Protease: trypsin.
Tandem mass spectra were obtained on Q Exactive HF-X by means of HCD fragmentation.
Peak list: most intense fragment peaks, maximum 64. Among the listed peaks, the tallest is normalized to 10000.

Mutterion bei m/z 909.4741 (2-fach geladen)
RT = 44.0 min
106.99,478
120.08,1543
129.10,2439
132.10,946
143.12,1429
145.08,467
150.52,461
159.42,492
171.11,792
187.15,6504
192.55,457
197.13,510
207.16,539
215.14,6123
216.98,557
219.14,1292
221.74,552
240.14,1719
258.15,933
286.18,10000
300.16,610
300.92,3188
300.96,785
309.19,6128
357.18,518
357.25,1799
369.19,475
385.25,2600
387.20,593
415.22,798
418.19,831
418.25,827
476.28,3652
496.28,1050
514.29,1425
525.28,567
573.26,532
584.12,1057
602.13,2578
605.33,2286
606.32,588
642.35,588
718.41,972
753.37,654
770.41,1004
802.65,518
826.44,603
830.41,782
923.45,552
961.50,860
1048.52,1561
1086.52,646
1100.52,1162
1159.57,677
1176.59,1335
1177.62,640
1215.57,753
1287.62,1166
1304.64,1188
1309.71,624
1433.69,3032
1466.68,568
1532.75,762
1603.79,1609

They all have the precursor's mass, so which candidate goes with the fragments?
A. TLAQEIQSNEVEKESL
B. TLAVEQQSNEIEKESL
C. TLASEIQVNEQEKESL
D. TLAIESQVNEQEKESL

Candidate B: TLAVEQQSNEIEKESL. Matched b and y ions per candidate: 8 for A, 19 for B, 8 for C and 8 for D.

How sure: near certain, 99%
Fragment assignments: 132.10 y1, 143.12 internal AV-CO, 171.11 internal AV, 187.15 a2, 197.13 b2-H2O, 215.14 b2, 219.14 y2, 240.14 internal EK-H2O, 258.15 internal EK, 286.18 b3, 300.16 internal AVE, 357.25 a4, 385.25 b4, 476.28 y4, 496.28 b5-H2O, 514.29 b5, 605.33 y5, 642.35 b6, 718.41 y6, 770.41 b7, 961.50 y8, 1048.52 y9, 1100.52 b10, 1159.57 y10-NH3, 1176.59 y10, 1287.62 y11-NH3, 1304.64 y11, 1433.69 y12, 1532.75 y13, 1603.79 y14